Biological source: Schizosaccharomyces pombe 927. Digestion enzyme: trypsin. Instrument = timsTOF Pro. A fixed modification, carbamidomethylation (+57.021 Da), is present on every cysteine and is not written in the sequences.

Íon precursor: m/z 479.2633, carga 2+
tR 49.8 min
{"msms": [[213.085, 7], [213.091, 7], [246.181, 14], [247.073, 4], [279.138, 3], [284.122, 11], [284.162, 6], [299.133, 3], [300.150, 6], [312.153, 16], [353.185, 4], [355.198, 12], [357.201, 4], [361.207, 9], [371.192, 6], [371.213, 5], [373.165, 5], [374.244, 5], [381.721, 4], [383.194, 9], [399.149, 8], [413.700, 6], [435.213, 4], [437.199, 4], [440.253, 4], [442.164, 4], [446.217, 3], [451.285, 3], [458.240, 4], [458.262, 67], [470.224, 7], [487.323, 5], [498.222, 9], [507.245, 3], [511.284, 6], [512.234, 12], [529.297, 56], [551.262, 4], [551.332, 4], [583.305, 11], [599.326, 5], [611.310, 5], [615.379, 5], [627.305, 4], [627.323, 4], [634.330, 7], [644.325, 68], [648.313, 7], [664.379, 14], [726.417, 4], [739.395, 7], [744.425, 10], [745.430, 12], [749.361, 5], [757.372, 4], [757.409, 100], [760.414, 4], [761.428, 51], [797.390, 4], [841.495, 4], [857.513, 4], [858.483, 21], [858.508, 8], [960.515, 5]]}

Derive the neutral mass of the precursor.
The calculation (m/z − 1.00728) × 2 returns 956.512 Da.

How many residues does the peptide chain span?
It has 9 residues.

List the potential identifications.
TVLDAPDVK (prob. 0.99)

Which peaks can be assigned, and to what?
y7 = 757.409; y6 = 644.325; y4 = 458.262; y5 = 529.297; int(PDV) = 312.153; y2 = 246.181; int(DAP) = 284.122; int(APDV) = 383.194; y3 = 361.207; int(DAPD) = 399.149; int(PD) = 213.085; y7-H2O = 739.395; y5-H2O = 511.284; y6-NH3 = 627.305; y4-H2O = 440.253

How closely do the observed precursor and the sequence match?
Since the calculated m/z is 479.2662, the error works out to -6.1 ppm.